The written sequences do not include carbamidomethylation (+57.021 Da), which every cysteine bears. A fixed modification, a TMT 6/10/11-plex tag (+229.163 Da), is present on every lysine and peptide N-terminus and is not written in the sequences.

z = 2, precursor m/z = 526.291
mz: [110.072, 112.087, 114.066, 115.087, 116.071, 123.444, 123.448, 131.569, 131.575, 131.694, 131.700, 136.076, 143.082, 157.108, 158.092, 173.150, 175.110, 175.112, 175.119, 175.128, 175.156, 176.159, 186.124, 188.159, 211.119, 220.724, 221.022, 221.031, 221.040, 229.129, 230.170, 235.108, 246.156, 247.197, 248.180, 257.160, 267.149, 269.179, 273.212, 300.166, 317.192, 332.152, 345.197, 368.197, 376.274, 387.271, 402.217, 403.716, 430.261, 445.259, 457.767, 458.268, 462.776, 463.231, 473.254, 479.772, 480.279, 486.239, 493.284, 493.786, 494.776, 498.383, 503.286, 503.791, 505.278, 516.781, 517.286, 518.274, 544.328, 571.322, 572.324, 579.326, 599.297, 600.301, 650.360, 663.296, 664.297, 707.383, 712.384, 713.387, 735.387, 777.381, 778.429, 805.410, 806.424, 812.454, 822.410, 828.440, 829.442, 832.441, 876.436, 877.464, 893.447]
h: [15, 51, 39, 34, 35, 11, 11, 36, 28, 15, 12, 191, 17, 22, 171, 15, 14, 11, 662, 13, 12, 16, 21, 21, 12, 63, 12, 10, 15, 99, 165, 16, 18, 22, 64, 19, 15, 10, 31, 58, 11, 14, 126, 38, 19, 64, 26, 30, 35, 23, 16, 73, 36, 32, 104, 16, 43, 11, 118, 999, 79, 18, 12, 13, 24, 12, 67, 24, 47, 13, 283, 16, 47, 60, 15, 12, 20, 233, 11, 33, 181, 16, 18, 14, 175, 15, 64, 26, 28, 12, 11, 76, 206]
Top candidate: DGAVYAAR
P(correct): 0.99
Modified residues: only the fixed ones
Elemental formula: C43[13C]4H75N12[15N]O14
Bonds covered: 7 of 7
Protein: IMP cyclohydrolase (DQK91_04830, A0A6P1ZNU9)
Position in protein: 254-261
Residues the ladder does not order: none
Fragment ions: 175.119 -> y1, 246.156 -> y2, 317.192 -> y3, 579.326 -> y5, 650.360 -> y6, 707.383 -> y7, 345.197 -> b1, 402.217 -> b2, 473.254 -> b3, 572.324 -> b4, 735.387 -> b5, 806.424 -> b6, 877.464 -> b7, 157.108 -> y1-H2O, 158.092 -> y1-NH3, 229.129 -> y2-NH3, 300.166 -> y3-NH3, 463.231 -> y4-NH3, 445.259 -> a3, 544.328 -> a4, 778.429 -> a6, 517.286 -> precursor-H2O²⁺, 115.087 -> internal AA-CO, 143.082 -> internal AA, 235.108 -> internal YA, 112.087 -> imm R-NH3, 136.076 -> imm Y, 230.170 -> intact tag

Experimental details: The biological source of the sample is Oceanidesulfovibrio marinus. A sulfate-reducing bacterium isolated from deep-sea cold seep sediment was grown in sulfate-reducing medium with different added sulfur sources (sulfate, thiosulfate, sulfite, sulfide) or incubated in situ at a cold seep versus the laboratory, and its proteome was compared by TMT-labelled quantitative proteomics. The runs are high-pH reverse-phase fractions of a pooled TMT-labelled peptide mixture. Sample conditions: run type: fraction series; strain: CS1; material: cells. Protein digestion was performed with trypsin. Recorded with HCD fragmentation (instrument: Q Exactive Plus).